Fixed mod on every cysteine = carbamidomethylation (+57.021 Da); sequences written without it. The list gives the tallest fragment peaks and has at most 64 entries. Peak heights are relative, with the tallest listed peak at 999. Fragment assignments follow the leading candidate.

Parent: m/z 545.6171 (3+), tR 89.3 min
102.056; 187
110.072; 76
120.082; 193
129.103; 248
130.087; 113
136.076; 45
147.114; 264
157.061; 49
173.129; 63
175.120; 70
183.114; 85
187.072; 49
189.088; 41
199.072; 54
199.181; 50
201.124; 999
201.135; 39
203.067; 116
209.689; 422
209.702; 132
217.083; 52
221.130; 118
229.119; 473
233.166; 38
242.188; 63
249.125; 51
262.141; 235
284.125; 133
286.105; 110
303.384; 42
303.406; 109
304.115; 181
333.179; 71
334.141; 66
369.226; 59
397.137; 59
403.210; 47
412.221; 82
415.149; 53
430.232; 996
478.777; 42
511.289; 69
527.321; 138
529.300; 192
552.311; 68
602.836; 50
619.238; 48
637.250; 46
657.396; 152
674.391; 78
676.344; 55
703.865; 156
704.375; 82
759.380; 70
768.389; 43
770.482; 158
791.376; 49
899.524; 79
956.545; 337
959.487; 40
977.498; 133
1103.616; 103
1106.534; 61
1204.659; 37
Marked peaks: 147.11: y1+ +K, 262.14: y2+ +D, 333.18: y3+ +A, 430.23: y4+ +P, 529.30: y5+ +V, 657.40: y6+ +K, 770.48: y7+ +L, 899.52: y8+ +E, 956.55: y9+ +G, 478.78: y9++, 1103.62: y10+ +F, 552.31: y10++, 1204.66: y11+ +T, 602.84: y11++, 703.87: y13++ +SD, 768.39: y14++ +E, 229.12: b2+ +VE, 1106.53: b10+, 129.10: y1-H2O+, 130.09: y1-NH3+, 412.22: y4-H2O+, 511.29: y5-H2O+, 759.38: y14-H2O++, 201.12: a2+, 187.07: internal-GE, 189.09: internal-ES-CO, 199.07: internal-ES-H2O, 203.07: internal-SD, 217.08: internal-ES, 221.13: internal-TF-CO, 242.19: internal-LK, 249.13: internal-TF, 284.13: internal-PAD, 286.11: internal-SDT-H2O, 304.12: internal-SDT, 334.14: internal-FGE, 102.06: immonium E, 120.08: immonium F
Match: VESDTFGELKVPADK
Reliability: firm
Modified residues: none; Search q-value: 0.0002; Protein's organism: Drosophila melanogaster; Order not shown by the fragments: S3-D4

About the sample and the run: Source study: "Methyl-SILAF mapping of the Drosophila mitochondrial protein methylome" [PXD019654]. Derived from Drosophila melanogaster. Digestion of the proteins employed trypsin. Fragmentation was carried out by HCD.